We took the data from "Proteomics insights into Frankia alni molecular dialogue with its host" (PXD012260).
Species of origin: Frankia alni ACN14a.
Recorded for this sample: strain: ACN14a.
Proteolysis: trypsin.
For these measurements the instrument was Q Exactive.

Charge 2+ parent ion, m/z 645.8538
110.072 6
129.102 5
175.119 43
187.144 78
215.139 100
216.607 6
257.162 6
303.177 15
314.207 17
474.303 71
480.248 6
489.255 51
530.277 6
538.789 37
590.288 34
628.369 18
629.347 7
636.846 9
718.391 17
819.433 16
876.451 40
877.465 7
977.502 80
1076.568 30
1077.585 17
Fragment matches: y(1)+ +R = 175.12, y(3)+ +AG = 303.18, y(6)+ +GTE = 590.29, y(7)+ +K = 718.39, y(8)+ +T = 819.43, y(9)+ +G = 876.45, y(10)+ +T = 977.50, y(10)++ = 489.26, y(11)+ +V = 1076.57, y(11)++ = 538.79, b(2)+ +TL = 215.14, b(3)+ +V = 314.21, y(10)-H2O++ = 480.25, y(11)-NH3++ = 530.28, a(2)+ = 187.14, precursor-H2O++ = 636.85
Sequence: TLVTGTKGTEAGR 99%
PTMs: none
Formula: C53H95N17O20
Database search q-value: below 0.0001
Protein: Proteasome-associated ATPase (arc, Q0RLU1)
Location: 577-589
Species: Frankia alni
Residues the ladder does not order: T1-L2, G8-E10, A11-G12